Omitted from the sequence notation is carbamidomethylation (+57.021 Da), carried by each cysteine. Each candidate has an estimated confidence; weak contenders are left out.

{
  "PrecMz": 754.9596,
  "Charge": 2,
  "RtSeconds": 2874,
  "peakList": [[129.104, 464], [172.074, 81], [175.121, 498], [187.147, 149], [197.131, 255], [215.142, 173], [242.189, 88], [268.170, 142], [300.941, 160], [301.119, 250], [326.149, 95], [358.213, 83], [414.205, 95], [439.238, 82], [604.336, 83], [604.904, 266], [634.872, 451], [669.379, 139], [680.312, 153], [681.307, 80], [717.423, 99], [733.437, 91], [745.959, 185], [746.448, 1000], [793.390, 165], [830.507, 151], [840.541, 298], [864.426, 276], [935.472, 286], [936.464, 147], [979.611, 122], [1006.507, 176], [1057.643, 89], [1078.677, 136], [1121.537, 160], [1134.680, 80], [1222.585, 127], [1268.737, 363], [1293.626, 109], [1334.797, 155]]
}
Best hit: NGEIVRPVLGVSLR
Conf.: highly likely
Modified residues: none | Formula: C66H117N21O19 | Error: +14.0 ppm | Backbone bonds with an ion: 6 of 13 | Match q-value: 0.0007 | Stretches of unproven order: N1-G2, V5-R6, P7-V11, S12-L13
Assigned peaks: 172.074 [b2], 175.121 [y1], 197.131 [internal-PV], 301.119 [b3], 358.213 [y3-17], 414.205 [b4], 604.904 [y11(2+)], 669.379 [b6], 745.959 [prec-18(2+)], 746.448 [prec-17(2+)], 840.541 [y8], 979.611 [y9-17], 1134.680 [b11], 1334.797 [b13]
Probable co-eluting peptide: LTATDAAAINEFDR/2 at m/z 754.38, with 215.142 [b2], 680.312 [y5], 793.390 [y6], 935.472 [y8], 1006.507 [y9], 1121.537 [y10], 1222.585 [y11], 1293.626 [y12]

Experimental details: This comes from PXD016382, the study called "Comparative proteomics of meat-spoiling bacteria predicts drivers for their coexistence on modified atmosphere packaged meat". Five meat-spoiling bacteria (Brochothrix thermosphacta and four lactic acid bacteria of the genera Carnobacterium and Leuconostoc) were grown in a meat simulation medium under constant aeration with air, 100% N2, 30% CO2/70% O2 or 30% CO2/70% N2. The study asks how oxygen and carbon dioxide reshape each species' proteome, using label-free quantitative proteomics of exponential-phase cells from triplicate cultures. Experimental condition: material: bacterial cells; medium: meat simulation medium; time: exponential growth phase. The sample was digested using trypsin. Fragmentation was carried out by HCD, with Q Exactive HF-X as the instrument.